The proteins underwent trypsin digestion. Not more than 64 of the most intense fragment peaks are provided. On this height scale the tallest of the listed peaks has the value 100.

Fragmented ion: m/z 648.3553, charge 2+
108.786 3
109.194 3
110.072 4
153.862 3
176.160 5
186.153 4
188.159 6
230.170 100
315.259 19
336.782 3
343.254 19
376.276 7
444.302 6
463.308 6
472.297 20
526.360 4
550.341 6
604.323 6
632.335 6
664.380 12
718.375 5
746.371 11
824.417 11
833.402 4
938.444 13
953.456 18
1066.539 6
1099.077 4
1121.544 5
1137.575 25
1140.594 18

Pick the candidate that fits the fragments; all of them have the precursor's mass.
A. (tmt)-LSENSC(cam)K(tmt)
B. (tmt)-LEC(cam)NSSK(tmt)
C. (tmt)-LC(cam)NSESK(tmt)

Answer: B

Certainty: 0.99
Ions assigned: cleaved tag = 230.170 | a1 = 315.259 | b1 = 343.254 | y1 = 376.276 | a2 = 444.302 | y2 = 463.308 | b2 = 472.297 | y3 = 550.341 | y4 = 664.380 | a4 = 718.375 | b4 = 746.371 | y5 = 824.417 | b5 = 833.402 | y6 = 953.456